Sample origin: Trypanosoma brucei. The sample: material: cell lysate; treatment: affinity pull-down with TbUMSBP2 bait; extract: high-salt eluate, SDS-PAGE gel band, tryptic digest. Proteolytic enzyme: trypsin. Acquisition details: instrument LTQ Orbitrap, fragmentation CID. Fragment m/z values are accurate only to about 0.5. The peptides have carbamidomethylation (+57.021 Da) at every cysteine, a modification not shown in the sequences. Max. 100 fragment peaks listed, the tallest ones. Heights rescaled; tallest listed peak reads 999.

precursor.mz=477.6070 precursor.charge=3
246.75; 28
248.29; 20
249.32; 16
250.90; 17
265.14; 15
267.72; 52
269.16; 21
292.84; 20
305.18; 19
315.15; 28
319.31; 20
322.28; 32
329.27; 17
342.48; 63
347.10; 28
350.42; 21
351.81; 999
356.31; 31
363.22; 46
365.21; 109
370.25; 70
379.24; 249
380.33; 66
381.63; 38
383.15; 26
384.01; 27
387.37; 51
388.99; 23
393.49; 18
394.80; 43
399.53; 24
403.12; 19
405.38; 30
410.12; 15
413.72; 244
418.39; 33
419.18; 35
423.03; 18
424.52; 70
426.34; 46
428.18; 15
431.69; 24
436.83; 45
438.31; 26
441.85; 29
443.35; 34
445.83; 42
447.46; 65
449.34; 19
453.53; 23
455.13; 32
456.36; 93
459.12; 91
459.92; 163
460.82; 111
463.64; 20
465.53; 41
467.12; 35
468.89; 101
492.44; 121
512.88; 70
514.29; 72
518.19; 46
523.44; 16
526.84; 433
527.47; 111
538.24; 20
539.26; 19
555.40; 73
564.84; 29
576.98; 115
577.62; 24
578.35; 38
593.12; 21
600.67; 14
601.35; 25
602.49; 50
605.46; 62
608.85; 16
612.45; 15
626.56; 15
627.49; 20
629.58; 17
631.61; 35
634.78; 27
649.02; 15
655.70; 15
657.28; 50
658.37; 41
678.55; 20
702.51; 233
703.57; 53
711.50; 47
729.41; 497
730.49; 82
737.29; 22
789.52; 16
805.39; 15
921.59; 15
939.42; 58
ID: SKLEEAAPIIGFR
Posterior probability: 0.99
Mods: none; Molecular formula: C65H107N17O19; Monoisotopic mass: 1429.7929 Da; Precursor error: +4.4 ppm; Source protein: Splicing factor TSR1 (Tb08.12O16.540, Q57YE1); Protein positions: 156-168; Measured neutral mass: 1429.799 Da; Stretches of unproven order: S1-A7, F12-R13
Peaks accounted for: y(2) 322.28, y(6)++ 351.81, b(7)++ 365.21, y(3) 379.24, y(3) 13C 380.33, b(8)++ 413.72, y(4) 492.44, b(10)++ 526.84, b(11)++ 555.40, y(5) 605.46, y(6) 702.51, y(6) 13C 703.57, b(7) 729.41, b(7) 13C 730.49